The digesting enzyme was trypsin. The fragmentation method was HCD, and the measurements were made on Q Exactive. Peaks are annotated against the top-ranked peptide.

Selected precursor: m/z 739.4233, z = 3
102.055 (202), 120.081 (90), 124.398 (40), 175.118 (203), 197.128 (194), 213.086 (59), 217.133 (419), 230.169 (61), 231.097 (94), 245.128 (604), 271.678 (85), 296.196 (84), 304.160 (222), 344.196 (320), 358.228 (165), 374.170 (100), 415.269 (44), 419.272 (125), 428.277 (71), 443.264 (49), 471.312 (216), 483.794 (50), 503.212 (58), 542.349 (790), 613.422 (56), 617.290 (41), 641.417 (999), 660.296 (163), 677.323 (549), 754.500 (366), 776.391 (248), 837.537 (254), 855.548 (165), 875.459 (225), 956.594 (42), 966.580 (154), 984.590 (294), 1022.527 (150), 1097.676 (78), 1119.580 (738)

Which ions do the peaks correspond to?
102.055 imm(E)
120.081 imm(F)
175.118 y1
197.128 internal-VP
213.086 internal-TE-H2O
217.133 internal-PF-CO
230.169 cleaved tag
231.097 internal-TE
245.128 internal-PF
296.196 internal-VVP
304.160 y2
344.196 internal-PFV
358.228 b1
374.170 internal-PFE
443.264 internal-PFVV
471.312 b2
503.212 internal-PFEE
542.349 b3
613.422 a4
641.417 b4
660.296 y5-NH3
677.323 y5
754.500 b5
776.391 y6
837.537 b6-H2O
855.548 b6
875.459 y7
956.594 a7
966.580 b7-H2O
984.590 b7
1022.527 y8
1097.676 b8
1119.580 y9

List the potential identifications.
[+229.1629]-QLAVLTELPFVVPFEER
Conf.: 0.99

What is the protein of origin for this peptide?
Ubiquitin-protein ligase E3C (UBE3C, Q15386), residues 682 to 698.